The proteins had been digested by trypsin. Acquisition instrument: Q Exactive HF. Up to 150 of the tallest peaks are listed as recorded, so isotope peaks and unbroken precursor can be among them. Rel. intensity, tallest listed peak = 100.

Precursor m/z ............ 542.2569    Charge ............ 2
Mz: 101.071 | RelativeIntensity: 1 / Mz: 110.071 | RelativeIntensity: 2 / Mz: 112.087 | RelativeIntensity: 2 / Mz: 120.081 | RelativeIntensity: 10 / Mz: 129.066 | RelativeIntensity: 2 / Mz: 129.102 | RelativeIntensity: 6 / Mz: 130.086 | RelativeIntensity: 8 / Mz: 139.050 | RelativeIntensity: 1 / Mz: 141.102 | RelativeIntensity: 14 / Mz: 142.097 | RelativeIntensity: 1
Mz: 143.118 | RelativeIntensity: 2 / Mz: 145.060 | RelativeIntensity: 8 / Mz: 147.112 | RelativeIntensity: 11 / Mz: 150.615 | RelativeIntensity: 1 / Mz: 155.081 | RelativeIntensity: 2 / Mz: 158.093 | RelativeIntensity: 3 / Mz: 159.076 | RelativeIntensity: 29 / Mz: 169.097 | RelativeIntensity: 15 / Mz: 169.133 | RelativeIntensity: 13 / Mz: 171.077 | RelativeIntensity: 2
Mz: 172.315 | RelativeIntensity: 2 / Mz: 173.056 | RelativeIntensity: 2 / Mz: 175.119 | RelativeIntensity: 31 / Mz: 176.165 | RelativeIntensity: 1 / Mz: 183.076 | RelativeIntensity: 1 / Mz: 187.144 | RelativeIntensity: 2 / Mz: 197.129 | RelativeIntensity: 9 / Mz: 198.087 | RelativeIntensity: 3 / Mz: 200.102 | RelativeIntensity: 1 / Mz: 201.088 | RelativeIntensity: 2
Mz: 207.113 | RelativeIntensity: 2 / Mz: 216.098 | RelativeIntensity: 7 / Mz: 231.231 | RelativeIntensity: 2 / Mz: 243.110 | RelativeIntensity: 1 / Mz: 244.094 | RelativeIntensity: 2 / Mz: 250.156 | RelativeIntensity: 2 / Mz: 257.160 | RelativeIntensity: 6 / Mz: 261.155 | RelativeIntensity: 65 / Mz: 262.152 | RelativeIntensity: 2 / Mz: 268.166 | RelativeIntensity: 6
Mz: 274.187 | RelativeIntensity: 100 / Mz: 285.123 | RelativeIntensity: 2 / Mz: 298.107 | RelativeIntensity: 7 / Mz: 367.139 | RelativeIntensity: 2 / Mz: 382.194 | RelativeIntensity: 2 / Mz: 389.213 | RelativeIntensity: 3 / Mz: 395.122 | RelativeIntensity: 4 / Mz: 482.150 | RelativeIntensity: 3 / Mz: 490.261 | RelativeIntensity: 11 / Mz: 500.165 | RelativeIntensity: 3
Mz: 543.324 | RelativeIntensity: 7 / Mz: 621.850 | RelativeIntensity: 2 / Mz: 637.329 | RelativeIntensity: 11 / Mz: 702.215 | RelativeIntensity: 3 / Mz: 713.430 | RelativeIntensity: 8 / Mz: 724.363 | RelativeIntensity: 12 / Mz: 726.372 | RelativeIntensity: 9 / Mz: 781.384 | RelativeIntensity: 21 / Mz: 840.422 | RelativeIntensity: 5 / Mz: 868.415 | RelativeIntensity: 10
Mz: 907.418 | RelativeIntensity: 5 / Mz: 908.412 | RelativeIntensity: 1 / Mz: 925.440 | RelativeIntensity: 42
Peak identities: 175.119 y1 +R, 274.187 y2 +V, 389.213 y3 +D, 490.261 y4 +T, 637.329 y5 +F, 724.363 y6 +S, 781.384 y7 +G, 868.415 y8 +S, 925.440 y9 +G, 159.076 b2 +SA, 216.098 b3 +G, 158.093 y1-NH3, 257.160 y2-NH3, 382.194 y7-H2O++, 907.418 y9-H2O, 198.087 b3-H2O, 101.071 AG-CO internal, 129.066 AG internal, 145.060 GS internal, 112.087 Imm-R-NH3, 120.081 Imm-F
ID: SAGSGSFTDVR
P(correct): 99%
Chemical formula: C44H70N14O18 | Theoretical neutral mass: 1082.4993 Da | Matched intensity: 58% | Bond coverage: 9 of 10 | Peptide ends: one end was not made by the enzyme | Stretches of unproven order: S1-A2